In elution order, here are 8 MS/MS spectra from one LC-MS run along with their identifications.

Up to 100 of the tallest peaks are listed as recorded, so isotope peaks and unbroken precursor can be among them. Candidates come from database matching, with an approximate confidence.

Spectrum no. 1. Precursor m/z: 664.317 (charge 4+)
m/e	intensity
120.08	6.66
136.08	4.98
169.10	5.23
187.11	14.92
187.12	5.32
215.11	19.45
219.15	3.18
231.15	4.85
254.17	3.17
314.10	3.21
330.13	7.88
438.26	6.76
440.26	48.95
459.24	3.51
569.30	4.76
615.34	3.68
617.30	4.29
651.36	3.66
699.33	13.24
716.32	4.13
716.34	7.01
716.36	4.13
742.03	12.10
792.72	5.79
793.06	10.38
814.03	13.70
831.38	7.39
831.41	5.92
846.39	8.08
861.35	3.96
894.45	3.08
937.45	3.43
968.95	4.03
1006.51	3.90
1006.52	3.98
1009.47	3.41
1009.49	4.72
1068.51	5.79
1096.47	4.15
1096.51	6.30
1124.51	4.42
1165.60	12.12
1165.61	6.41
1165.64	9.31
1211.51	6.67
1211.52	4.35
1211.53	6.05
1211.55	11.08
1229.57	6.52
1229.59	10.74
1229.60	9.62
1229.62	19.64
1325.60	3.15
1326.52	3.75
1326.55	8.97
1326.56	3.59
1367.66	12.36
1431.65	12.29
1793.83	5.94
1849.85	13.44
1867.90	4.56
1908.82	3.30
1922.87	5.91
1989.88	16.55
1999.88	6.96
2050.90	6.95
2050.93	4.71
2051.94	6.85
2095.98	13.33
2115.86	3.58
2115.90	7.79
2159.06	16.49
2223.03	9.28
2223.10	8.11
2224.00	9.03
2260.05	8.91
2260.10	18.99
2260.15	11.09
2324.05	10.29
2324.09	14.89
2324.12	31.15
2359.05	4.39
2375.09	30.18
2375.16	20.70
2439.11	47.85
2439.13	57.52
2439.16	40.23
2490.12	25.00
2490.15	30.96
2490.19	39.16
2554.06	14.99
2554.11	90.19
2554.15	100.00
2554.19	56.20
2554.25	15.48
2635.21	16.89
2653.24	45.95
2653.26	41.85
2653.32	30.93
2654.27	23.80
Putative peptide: VDDTQFVRFDSDAASQRM(+15.99)EPRAP (prob. 90%)
Modifications: oxidation on M18
Bond coverage: 11 of 22
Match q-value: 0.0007
Measured neutral mass: 2653.239 Da
Ion assignments:
187.11 y2+
440.26 y4+
569.30 y5+
716.34 y6+
1229.60 y11+
1431.65 y13+
1849.85 y16+
617.30 y16+++
2095.98 y18+
699.33 y18+++
742.03 y19+++
814.03 y21+++
330.13 b3+
169.10 y2-H2O+
1165.60 y11-CH4SO+
1367.66 y13-CH4SO+
1211.55 y21-H2O++
120.08 immonium F

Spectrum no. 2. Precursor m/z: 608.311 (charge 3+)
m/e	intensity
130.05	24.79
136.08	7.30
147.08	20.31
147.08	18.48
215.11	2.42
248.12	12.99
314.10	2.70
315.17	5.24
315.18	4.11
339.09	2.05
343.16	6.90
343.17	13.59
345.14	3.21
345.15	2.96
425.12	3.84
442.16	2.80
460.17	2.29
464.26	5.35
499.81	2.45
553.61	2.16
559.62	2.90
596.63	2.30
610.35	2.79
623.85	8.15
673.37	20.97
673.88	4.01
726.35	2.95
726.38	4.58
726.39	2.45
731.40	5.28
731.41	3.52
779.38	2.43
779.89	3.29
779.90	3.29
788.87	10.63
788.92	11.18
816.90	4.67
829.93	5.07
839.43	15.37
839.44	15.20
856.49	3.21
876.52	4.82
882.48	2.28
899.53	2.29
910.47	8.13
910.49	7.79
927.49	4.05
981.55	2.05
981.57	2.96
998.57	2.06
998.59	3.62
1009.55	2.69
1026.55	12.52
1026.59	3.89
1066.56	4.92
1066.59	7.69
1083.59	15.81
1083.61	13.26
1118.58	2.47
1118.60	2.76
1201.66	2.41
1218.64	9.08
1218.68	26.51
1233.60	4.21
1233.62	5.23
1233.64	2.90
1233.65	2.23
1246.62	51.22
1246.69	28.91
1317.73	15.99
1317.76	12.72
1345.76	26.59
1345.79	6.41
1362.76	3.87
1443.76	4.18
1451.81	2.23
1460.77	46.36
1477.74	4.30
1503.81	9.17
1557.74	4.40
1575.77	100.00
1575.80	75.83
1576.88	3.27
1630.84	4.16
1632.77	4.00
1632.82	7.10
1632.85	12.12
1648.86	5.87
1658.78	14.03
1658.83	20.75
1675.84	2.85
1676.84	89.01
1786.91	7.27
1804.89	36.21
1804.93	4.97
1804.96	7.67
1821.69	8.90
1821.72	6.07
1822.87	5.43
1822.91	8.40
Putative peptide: RGEPRFIAVGYVDDTQ (prob. 99%)
Modifications: none
Bond coverage: 10 of 15
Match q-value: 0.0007
Measured neutral mass: 1821.911 Da
Ion assignments:
147.08 y1+
248.12 y2+
343.17 b3+
856.49 b7+
464.26 b8++
1026.59 b9+
1083.61 b10+
1246.69 b11+
1345.76 b12+
673.37 b12++
1460.77 b13+
1575.80 b14+
1676.84 b15+
130.05 y1-NH3+
345.14 y3-H2O+
460.17 y4-H2O+
726.38 b6-NH3+
839.44 b7-NH3+
910.49 b8-NH3+
1009.55 b9-NH3+
1066.59 b10-NH3+
1443.76 b13-NH3+
779.38 b14-H2O++
779.89 b14-NH3++
1658.83 b15-H2O+
829.93 b15-H2O++
315.17 a3+
998.59 a9+
1218.68 a11+
1648.86 a15+
1822.91 parent+
136.08 immonium Y

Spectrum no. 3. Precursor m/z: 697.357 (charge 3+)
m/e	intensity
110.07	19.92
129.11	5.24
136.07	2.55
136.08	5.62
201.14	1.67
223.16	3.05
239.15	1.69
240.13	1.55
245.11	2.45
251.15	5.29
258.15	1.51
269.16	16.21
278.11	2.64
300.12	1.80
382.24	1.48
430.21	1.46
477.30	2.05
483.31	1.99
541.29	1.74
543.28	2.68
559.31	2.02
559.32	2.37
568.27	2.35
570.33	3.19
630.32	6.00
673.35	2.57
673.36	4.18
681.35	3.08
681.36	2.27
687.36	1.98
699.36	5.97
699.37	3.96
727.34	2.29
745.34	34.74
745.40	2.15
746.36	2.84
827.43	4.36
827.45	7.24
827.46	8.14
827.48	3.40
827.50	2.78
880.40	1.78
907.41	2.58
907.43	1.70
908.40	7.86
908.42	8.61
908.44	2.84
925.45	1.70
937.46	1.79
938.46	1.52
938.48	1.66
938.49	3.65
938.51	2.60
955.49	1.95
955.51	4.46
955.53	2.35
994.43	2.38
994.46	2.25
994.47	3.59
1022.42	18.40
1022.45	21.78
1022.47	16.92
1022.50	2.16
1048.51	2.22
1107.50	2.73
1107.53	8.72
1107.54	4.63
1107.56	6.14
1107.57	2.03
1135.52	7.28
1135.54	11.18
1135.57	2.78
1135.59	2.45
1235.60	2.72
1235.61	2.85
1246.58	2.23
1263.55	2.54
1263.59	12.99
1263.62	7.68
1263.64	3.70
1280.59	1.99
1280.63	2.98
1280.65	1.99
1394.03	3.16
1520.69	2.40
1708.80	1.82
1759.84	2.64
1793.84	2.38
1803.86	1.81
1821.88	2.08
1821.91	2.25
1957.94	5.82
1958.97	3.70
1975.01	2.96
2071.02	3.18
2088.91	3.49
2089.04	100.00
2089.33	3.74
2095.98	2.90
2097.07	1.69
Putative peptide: DGRTLSDYNIQKESTLHL (prob. 99%)
Modifications: none
Bond coverage: 14 of 17
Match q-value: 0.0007
Measured neutral mass: 2089.049 Da
Ion assignments:
269.16 y2+
382.24 y3+
570.33 y5+
699.37 y6+
827.46 y7+
955.51 y8+
673.36 y11++
1975.01 y17+
430.21 b4+
543.28 b5+
630.32 b6+
745.34 b7+
908.42 b8+
1022.45 b9+
1135.54 b10+
568.27 b10++
1263.59 b11+
1708.80 b15+
1821.91 b16+
1958.97 b17+
681.35 y6-H2O+
938.49 y8-NH3+
727.34 b7-H2O+
1246.58 b11-NH3+
1803.86 b16-H2O+
994.46 a9+
1107.54 a10+
1235.60 a11+
110.07 immonium H
136.07 immonium Y

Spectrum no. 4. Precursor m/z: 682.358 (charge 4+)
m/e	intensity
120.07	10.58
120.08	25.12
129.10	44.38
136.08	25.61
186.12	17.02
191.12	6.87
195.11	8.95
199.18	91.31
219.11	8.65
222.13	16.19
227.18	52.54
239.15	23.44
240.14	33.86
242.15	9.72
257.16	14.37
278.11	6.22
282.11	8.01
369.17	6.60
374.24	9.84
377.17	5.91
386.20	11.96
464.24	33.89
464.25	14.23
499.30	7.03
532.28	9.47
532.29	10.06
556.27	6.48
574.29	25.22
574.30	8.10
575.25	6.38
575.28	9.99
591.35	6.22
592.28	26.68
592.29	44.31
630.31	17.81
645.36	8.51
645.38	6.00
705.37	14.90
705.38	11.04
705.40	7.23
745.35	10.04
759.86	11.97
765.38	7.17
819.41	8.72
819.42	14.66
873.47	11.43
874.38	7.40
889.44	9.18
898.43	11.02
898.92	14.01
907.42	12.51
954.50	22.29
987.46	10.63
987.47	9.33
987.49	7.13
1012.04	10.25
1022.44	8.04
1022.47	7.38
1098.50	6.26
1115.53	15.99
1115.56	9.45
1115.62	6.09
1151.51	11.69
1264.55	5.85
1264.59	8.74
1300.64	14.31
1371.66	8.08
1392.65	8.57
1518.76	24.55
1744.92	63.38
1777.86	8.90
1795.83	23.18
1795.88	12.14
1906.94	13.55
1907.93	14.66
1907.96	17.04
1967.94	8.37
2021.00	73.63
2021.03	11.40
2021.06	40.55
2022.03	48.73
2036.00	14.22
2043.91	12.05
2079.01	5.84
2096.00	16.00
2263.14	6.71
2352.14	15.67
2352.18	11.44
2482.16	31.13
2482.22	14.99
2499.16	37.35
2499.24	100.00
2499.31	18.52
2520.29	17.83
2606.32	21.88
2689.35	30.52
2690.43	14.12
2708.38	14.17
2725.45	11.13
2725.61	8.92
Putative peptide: LIFAGKQLEDGRTLSDYNIQKEST (prob. 90%)
Modifications: none
Bond coverage: 9 of 23
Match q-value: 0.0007
Measured neutral mass: 2725.403 Da
Ion assignments:
464.24 y4+
592.29 y5+
705.38 y6+
819.42 y7+
227.18 b2+
374.24 b3+
1115.62 b10+
1744.92 b16+
954.50 b17++
2022.03 b18+
2263.14 b20+
2520.29 b22+
574.29 y5-H2O+
2079.01 y18-H2O+
2482.22 y22-H2O+
199.18 a2+
257.16 AGK internal
386.20 QKE internal
120.08 immonium F
136.08 immonium Y

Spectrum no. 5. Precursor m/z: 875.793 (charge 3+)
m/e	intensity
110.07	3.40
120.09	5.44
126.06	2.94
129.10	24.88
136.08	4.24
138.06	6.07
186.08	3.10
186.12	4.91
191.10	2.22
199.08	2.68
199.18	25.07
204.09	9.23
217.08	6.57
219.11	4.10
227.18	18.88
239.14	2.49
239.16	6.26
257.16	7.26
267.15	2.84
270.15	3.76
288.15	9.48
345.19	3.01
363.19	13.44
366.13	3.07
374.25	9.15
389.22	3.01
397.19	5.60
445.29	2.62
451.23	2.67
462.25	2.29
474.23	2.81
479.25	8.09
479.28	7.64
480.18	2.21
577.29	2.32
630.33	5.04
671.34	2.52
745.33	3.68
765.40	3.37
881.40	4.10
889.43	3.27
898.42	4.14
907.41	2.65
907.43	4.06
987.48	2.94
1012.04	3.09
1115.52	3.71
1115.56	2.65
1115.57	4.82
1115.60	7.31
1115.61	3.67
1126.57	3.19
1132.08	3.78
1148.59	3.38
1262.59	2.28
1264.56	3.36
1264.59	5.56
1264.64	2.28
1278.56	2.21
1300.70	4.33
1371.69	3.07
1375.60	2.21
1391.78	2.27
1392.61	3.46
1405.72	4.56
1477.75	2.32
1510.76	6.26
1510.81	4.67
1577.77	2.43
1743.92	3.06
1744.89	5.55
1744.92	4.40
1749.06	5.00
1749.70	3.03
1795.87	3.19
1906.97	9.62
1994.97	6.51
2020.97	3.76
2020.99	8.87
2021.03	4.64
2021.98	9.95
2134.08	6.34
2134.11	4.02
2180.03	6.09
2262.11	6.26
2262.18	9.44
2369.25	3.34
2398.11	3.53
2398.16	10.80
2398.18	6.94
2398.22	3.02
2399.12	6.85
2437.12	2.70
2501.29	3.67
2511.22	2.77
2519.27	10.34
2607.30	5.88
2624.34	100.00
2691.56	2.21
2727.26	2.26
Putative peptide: LIFAGKQLEDGRTLSDYNIQKES (prob. 90%)
Modifications: none
Bond coverage: 6 of 22
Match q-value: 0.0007
Measured neutral mass: 2624.357 Da
Ion assignments:
363.19 y3+
1510.76 y13+
1126.57 y20++
227.18 b2+
374.25 b3+
445.29 b4+
1115.61 b10+
1744.92 b16+
1132.08 b20++
217.08 y2-H2O+
474.23 y4-NH3+
199.18 a2+
136.08 immonium Y

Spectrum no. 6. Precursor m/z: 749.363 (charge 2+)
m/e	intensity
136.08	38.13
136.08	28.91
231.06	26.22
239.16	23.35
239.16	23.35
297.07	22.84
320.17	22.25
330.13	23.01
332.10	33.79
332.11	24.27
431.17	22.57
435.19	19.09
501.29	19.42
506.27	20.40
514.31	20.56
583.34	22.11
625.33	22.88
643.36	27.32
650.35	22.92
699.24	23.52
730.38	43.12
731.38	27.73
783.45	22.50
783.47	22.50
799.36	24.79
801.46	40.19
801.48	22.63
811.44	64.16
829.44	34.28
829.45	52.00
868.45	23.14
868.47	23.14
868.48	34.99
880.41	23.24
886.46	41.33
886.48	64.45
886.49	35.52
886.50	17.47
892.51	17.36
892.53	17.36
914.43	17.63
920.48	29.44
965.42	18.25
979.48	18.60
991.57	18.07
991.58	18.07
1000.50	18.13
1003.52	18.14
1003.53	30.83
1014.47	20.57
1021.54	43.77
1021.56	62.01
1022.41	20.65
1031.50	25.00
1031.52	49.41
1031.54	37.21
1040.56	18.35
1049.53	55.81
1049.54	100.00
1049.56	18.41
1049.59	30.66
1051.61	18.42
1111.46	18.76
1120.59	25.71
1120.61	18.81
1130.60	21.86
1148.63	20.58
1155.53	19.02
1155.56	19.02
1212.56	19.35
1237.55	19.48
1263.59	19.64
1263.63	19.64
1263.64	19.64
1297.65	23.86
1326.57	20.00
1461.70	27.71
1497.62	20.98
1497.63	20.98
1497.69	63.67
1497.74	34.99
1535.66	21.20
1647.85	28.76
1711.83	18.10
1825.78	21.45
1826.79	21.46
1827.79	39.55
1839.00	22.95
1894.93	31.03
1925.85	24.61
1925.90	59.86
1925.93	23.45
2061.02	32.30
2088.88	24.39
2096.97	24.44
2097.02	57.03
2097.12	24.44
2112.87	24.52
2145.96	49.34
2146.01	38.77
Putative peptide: EPRFISVGYVDDT (prob. 99%)
Modifications: none
Bond coverage: 7 of 12
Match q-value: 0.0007
Measured neutral mass: 1496.711 Da
Ion assignments:
643.36 b5+
730.38 b6+
829.45 b7+
886.48 b8+
1049.54 b9+
1148.63 b10+
1263.64 b11+
332.11 y3-H2O+
431.17 y4-H2O+
811.44 b7-H2O+
868.47 b8-H2O+
1031.54 b9-H2O+
1130.60 b10-H2O+
801.46 a7+
136.08 immonium Y
731.38 b6+ 13C

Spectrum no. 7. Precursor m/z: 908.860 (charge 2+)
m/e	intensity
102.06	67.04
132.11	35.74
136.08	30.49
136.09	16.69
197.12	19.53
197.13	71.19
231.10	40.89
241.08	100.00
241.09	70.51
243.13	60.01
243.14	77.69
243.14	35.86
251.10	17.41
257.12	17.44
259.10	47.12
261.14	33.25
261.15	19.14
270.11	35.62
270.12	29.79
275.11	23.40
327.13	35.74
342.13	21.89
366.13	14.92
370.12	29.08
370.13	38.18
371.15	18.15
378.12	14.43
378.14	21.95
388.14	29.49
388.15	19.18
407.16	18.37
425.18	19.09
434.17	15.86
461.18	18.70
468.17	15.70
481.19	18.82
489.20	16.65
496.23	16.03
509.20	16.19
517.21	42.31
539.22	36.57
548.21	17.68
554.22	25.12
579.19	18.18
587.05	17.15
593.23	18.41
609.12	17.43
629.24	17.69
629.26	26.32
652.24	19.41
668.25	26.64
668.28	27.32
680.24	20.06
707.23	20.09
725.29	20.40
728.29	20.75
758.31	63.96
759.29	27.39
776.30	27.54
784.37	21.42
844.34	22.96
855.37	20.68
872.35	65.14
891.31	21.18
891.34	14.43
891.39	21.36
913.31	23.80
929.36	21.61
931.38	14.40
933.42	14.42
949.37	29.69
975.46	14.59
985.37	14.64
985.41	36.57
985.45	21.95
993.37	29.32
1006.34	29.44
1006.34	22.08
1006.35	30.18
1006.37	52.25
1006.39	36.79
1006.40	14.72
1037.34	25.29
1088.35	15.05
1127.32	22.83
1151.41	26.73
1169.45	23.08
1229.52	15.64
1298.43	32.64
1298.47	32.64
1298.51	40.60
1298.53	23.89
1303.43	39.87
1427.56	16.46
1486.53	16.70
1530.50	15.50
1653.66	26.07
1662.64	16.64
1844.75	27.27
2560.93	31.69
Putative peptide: GPGDTSNFDDYEEEEI (prob. 99%)
Modifications: none
Bond coverage: 9 of 15
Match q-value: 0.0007
Measured neutral mass: 1815.705 Da
Ion assignments:
261.14 y2+
1662.64 y14+
327.13 b4+
629.26 b7+
776.30 b8+
891.34 b9+
1006.37 b10+
1169.45 b11+
1298.47 b12+
243.14 y2-H2O+
758.31 b8-H2O+
759.29 b8-NH3+
1151.41 b11-H2O+
136.08 immonium Y

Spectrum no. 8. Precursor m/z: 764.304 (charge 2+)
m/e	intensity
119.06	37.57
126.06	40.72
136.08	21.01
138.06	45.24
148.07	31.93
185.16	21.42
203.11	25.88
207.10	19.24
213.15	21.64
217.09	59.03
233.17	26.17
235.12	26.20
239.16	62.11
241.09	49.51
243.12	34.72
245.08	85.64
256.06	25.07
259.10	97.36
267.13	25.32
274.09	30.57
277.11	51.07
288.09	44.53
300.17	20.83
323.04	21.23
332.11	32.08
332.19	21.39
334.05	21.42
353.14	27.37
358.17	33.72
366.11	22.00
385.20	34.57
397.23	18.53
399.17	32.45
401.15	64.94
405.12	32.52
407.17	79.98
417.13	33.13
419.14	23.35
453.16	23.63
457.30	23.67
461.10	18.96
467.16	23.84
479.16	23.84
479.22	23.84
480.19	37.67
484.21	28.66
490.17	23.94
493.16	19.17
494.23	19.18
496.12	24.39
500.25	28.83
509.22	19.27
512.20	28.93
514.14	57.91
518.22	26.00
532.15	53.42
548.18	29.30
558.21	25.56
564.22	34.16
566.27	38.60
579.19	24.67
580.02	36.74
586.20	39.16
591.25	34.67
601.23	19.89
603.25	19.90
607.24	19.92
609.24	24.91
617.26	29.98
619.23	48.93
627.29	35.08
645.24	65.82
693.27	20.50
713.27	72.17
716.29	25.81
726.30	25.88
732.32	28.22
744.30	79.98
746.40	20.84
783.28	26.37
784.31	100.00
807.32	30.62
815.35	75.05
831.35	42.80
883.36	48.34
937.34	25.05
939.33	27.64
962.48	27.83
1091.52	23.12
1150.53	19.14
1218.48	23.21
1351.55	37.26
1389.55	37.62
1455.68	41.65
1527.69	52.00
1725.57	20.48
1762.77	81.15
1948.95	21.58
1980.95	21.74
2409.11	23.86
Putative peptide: DEDGDLVAFSSDEE (prob. 99%)
Modifications: none
Bond coverage: 8 of 13
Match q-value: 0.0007
Measured neutral mass: 1526.593 Da
Ion assignments:
277.11 y2+
479.16 y4+
713.27 y6+
784.31 y7+
883.36 y8+
245.08 b2+
417.13 b4+
532.15 b5+
645.24 b6+
744.30 b7+
815.35 b8+
259.10 y2-H2O+
548.18 y5-H2O+
514.14 b5-H2O+
726.30 b7-H2O+
332.11 a3+

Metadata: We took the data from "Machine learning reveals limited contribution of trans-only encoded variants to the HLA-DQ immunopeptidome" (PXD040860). This one is from Homo sapiens. Conditions of this sample: run type: fraction series; strain: IHW09084; material: HLA-homozygous B lymphoblastoid cells; medium: RPMI with 15% fetal bovine serum and sodium pyruvate; extract: HLA-DQ-bound peptides (SPVL3 antibody affinity eluate); fraction: RP-HPLC fraction 21. The spectra come from peptides that were not subjected to protease digestion. Instrument: TripleTOF 5600.